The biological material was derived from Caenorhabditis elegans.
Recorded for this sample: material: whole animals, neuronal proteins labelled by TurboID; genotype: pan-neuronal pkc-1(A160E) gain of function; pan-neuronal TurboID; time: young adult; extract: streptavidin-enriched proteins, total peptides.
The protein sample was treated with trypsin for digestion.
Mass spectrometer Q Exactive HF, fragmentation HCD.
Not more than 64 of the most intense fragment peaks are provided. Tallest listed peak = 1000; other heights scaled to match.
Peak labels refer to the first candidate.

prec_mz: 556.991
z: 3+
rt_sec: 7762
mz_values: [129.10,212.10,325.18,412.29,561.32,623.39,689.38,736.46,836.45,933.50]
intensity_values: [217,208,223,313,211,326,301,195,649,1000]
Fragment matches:
ion	m/z
int. PN	212.10
b3+	412.29
y4+	561.32
b5+	623.39
y5+	689.38
y6+	836.45
y7+	933.50
First choice: [Carbamidomethyl]-KLIPNIPFQC[Carbamidomethyl]LLR (45%); or K[Carbamidomethyl]LIPNIPFQC[Carbamidomethyl]LLR (5%); or another sequence or form (50%)
Positional isomers that this scan does not fully resolve.